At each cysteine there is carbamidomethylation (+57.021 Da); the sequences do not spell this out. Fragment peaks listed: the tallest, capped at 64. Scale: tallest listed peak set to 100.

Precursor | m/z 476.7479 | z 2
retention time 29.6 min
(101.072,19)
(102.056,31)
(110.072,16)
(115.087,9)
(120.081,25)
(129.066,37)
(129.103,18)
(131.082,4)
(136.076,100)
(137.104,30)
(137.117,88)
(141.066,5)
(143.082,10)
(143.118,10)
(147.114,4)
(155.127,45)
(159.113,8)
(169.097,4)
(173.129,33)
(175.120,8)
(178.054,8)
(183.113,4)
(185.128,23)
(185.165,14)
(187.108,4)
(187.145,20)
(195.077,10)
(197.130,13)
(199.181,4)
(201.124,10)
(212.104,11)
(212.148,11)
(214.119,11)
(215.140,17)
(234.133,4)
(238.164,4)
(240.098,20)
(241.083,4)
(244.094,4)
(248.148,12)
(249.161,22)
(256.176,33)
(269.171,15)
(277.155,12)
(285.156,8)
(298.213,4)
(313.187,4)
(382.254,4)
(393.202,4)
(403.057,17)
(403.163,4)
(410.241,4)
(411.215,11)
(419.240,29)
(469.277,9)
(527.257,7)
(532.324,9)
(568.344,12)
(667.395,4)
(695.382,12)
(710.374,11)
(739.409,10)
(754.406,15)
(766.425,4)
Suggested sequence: EQYLYTK(+8)
Confidence: confident
Modifications: a heavy SILAC label on K7 | Share of listed intensity explained: 41% | Bonds covered: 5 of 6 | Neutral mass: 951.481 Da
Peak labels: y1 155.127 | y2 256.176 | y3 419.240 | y4 532.324 | y5 695.382 | y1-H2O 137.117 | y2-H2O 238.164 | b2-H2O 240.098 | b2-NH3 241.083 | b3-H2O 403.163 | a1 102.056 | immonium Q 101.072 | immonium Y 136.076

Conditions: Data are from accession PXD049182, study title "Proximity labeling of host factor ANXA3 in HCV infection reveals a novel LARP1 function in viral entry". The sample: organism: Homo sapiens; hepatitis C virus; strain: Huh7.5; material: cell lysate streptavidin pull-down; extract: biotinylated proteins, streptavidin enrichment, in-gel trypsin digest. Proteolysis: trypsin. Which instrument and fragmentation? Q Exactive and HCD.